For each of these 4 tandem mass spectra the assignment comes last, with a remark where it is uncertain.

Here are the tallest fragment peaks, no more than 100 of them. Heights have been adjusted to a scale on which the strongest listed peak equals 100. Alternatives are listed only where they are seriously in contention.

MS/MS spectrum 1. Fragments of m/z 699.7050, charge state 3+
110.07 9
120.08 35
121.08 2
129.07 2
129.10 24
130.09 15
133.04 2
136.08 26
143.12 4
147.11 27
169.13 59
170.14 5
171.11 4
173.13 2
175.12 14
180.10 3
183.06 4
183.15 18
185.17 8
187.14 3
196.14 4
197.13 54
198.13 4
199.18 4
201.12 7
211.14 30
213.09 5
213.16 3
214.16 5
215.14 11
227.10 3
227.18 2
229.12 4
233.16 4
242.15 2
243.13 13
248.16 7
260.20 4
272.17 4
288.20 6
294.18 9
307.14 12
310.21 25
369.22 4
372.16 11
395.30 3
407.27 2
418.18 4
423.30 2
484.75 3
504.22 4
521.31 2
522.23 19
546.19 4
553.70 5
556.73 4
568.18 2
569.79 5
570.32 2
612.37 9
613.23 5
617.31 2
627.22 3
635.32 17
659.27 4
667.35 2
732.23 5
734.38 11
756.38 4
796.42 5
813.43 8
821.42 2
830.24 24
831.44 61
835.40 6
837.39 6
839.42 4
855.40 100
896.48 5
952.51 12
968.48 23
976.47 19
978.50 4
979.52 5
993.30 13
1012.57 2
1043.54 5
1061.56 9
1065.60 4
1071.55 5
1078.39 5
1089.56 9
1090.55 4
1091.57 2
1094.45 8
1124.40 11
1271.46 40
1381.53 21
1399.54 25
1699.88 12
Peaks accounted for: nothing assigned
Top hit: unknown

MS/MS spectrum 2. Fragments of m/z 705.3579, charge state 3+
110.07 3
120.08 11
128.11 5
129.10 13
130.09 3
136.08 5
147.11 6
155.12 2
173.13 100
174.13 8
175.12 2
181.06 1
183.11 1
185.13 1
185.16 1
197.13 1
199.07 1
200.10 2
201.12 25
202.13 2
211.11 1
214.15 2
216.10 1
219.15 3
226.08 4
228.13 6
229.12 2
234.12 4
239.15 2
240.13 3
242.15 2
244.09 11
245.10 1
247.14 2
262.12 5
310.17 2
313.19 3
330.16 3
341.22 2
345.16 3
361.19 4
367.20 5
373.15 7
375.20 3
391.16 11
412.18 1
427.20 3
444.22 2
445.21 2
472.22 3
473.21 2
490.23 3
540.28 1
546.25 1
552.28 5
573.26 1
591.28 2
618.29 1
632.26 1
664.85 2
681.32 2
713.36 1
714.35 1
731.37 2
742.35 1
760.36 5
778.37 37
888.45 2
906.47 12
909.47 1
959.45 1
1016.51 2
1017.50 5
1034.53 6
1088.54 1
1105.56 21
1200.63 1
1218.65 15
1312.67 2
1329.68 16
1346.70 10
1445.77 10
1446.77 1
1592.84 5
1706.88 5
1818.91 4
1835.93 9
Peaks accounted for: y(4) at 444.22, b(2) at 173.13, b(3) at 244.09, b(4) at 391.16, b(12) at 1312.67, b(14)++ at 778.37, y(4)-NH3 at 427.20, y(15)-NH3 at 1706.88, b(2)-H2O at 155.12, b(3)-H2O at 226.08, imm. F at 120.08
Top hit: ATAFSIM[Oxidation]ALKDFNEDAVVR
Confidence: 0.90
Alternatives: nothing close
Intensity explained: 38%; Protein: Uncharacterized protein LOC118266507 (LOC118266507, A0A9R0DND5); Species: Spodoptera frugiperda

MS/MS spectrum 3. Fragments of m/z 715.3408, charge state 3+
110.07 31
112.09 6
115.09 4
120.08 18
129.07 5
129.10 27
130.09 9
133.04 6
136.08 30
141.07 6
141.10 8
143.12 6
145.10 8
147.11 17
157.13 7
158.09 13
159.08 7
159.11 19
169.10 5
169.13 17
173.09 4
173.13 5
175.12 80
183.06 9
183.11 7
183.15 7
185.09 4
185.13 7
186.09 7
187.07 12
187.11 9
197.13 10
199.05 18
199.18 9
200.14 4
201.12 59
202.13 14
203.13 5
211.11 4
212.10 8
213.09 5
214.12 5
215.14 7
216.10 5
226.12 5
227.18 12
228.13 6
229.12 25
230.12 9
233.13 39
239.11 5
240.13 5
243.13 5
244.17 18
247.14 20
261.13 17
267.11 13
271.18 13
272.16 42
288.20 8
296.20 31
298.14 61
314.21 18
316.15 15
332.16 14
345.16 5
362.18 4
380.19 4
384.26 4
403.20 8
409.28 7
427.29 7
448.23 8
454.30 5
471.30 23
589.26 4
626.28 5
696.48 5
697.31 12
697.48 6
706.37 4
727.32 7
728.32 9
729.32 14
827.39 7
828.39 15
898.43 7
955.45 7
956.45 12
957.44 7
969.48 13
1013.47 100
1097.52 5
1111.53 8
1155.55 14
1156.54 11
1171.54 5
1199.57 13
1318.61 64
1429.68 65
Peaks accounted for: nothing assigned
Top hit: no reliable match

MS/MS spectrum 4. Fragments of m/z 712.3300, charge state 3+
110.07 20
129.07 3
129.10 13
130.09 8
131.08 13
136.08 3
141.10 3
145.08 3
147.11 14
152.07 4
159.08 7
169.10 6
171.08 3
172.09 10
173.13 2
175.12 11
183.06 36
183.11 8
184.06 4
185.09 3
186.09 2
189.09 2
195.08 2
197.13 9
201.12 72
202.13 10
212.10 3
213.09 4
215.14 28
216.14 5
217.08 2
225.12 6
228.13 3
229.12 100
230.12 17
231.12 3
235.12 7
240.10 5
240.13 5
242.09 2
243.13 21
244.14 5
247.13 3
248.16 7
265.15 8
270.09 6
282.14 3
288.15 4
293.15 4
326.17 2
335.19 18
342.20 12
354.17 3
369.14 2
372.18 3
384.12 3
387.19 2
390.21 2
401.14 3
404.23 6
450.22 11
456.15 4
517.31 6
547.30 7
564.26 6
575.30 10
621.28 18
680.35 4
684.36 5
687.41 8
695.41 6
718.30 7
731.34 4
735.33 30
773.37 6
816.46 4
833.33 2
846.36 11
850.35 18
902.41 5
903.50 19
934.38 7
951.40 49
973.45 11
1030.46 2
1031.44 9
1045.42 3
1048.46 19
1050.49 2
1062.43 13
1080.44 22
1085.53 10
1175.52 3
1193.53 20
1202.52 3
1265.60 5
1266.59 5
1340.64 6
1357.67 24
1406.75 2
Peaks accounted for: y(1) at 147.11, y(2)++ at 131.08, y(7) at 833.33, y(11)+++ at 450.22, b(2) at 201.12, b(4) at 387.19, b(9) at 902.41, b(10) at 1031.44, y(1)-H2O at 129.10, y(2)-NH3 at 243.13, y(7)-NH3 at 816.46, y(9)-H2O at 1085.53, b(2)-H2O at 183.06, b(3)-H2O at 240.13, b(4)-H2O at 369.14, b(5)-H2O at 456.15, b(13)-H2O++ at 735.33, imm. W at 159.08
Top hit: EAGESSPEDERNWSVNSIK selected as M+1
Confidence: 0.15
Alternatives: MNSTFSAFQM[Oxidation]KGTPEISDK (0.10)

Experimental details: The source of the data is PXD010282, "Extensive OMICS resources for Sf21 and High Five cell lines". The study's record names Spodoptera frugiperda and Trichoplusia ni. Proteins were proteolysed with trypsin. The fragment scans are low resolution (about ±0.5 m/z).